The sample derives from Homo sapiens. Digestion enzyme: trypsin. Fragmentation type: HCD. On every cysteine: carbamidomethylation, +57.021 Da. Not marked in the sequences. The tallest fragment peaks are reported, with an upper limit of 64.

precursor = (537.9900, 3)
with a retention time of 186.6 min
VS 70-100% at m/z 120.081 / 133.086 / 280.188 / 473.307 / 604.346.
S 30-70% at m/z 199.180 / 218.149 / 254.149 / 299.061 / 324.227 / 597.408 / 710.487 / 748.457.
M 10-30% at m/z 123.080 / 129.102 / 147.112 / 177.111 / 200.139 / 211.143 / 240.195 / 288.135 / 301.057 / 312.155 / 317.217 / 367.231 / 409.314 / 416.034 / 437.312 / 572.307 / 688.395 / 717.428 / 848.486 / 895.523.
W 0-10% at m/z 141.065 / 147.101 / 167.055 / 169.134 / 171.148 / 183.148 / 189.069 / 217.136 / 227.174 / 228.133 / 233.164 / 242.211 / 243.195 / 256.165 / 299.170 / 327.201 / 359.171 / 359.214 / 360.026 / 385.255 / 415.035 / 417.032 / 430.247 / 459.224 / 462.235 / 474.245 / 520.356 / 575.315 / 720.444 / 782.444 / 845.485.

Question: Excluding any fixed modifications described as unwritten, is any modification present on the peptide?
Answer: Modifications to report: none.

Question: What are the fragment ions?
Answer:
| m/z | ion |
|---|---|
| 147.11 | y(1) +K |
| 218.15 | y(2) +A |
| 317.22 | y(3) +V |
| 473.31 | y(5) +GV |
| 604.35 | y(6) +M |
| 717.43 | y(7) +L |
| 430.25 | y(12)^3+ |
| 211.14 | b(2) +LP |
| 324.23 | b(3) +L |
| 437.31 | b(4) +L |
| 748.46 | b(7) +PVD |
| 895.52 | b(8) +F |
| 129.10 | y(1)-H2O |
| 200.14 | y(2)-H2O |
| 183.15 | a(2) |
| 409.31 | a(4) |
| 256.17 | internal GVV |
| 288.14 | internal MGV |
| 312.16 | internal PVD |
| 327.20 | internal GVVA |
| 459.22 | internal PVDF |
| 572.31 | internal PVDFL |
| 120.08 | imm. F |

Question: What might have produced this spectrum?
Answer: LPLLPVDFLMGVVAK (prob. 90%)